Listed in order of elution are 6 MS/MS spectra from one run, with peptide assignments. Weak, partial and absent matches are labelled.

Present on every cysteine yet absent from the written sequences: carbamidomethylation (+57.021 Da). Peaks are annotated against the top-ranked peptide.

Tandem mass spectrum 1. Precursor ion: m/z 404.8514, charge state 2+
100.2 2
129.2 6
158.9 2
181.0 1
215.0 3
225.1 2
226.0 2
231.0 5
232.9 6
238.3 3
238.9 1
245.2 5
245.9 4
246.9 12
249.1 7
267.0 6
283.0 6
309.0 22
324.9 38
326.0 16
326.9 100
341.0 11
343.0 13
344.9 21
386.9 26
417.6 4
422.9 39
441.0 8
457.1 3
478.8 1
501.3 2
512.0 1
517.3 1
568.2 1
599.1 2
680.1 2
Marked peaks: nothing assigned
Candidate sequences: unassigned

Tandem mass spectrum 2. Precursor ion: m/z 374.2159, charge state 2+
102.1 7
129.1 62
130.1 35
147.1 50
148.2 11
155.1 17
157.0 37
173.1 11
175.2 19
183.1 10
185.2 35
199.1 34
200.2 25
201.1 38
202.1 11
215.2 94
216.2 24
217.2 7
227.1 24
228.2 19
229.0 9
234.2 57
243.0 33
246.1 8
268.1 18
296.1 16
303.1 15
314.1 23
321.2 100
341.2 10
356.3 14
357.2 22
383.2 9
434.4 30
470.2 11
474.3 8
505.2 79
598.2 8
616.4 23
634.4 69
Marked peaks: nothing assigned
Candidate sequences: unknown

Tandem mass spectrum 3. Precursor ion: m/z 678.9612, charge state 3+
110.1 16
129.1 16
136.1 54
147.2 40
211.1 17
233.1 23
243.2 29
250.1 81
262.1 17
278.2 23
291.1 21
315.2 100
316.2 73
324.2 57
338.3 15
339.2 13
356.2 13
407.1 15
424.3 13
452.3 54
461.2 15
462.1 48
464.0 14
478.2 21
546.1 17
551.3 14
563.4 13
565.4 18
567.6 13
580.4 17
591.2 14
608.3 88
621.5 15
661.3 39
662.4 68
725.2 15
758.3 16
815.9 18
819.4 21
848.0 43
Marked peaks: nothing assigned
Candidate sequences: unassigned

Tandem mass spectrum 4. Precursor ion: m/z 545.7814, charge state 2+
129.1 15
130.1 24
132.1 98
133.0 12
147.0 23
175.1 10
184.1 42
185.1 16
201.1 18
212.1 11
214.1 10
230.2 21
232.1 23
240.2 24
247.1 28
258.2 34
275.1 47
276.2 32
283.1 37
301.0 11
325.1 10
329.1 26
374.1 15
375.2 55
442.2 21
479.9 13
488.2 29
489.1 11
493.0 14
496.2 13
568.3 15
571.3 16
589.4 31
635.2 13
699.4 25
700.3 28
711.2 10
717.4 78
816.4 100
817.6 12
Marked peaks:
- 147.0: y1 +K
- 275.1: y2 +Q
- 700.3: y6
- 488.2: b5
- 816.4: b8 +TNL
- 130.1: y1-NH3
- 571.3: b6-H2O
- 175.1: a2
- 489.1: b5 isotope
- 817.6: b8 isotope
Candidate sequences:
  MASTPTNLQK: 75%

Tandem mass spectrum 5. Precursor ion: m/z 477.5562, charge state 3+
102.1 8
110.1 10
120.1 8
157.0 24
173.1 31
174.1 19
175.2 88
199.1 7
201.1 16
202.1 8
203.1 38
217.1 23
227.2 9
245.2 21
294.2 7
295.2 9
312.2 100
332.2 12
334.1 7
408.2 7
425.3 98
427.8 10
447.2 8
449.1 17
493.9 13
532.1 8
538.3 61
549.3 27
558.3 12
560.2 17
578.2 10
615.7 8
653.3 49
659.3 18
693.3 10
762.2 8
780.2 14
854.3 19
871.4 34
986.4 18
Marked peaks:
- 175.2: y1 +R
- 312.2: y2 +H
- 449.1: y3 +H
- 871.4: y7
- 294.2: y2-H2O
- 295.2: y2-NH3
- 854.3: y7-NH3
- 157.0: y1-H2O or y2^2
- 560.2: b5 or b10^2
- 110.1: imm. H
- 120.1: imm. F
Candidate sequences:
  TFSHSSSFTHHR: 60%

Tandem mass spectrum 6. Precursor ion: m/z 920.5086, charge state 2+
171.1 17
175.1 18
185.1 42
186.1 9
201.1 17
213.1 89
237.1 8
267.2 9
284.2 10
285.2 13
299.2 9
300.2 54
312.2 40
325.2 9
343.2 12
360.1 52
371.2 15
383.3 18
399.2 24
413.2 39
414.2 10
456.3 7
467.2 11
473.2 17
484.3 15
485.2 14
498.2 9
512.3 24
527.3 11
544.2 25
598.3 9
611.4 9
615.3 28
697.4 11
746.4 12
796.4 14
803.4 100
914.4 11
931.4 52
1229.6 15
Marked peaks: nothing assigned
Candidate sequences: unknown

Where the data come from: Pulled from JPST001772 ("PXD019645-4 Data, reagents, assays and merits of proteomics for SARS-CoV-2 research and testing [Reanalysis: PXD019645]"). Spectral libraries for DIA and PRM assays of viral proteins were also generated. The proteins were cleaved with trypsin. These spectra were measured on Orbitrap Fusion Lumos. Fragments were measured at unit resolution, so match them within 0.5 m/z.